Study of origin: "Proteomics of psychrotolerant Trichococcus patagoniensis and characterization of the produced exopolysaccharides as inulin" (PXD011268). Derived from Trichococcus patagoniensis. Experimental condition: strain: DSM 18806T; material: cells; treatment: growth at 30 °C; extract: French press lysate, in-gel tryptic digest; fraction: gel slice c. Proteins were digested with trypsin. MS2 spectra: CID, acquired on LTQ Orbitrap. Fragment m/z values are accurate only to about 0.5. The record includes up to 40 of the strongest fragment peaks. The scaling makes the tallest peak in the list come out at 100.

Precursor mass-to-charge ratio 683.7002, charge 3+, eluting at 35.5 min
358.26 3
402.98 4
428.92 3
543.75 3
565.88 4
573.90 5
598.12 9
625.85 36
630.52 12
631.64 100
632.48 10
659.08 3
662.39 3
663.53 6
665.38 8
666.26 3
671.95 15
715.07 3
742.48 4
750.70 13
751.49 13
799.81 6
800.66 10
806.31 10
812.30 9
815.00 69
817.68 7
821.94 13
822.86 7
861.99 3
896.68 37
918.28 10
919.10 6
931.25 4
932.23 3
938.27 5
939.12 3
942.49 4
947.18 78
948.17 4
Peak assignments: 358.26 y7^2, 565.88 y11^2, 630.52 y12^2 +E, 815.00 y15^2 +QQL, 896.68 y16^2 +Y, 598.12 y16^3, 947.18 y17^2 +T, 631.64 y17^3, 750.70 y14^2 or b14-H2O^2
Shortlist:
- GVTYQQLEAAC(cam)LAIQKGAK (0.90)
Calculated mass: 2048.0725 Da
Precursor error: +3.1 ppm
Share of listed intensity explained: 59%
Cleavages seen: 6 of 18
Species: Trichococcus patagoniensis
Neutral mass: 2048.079 Da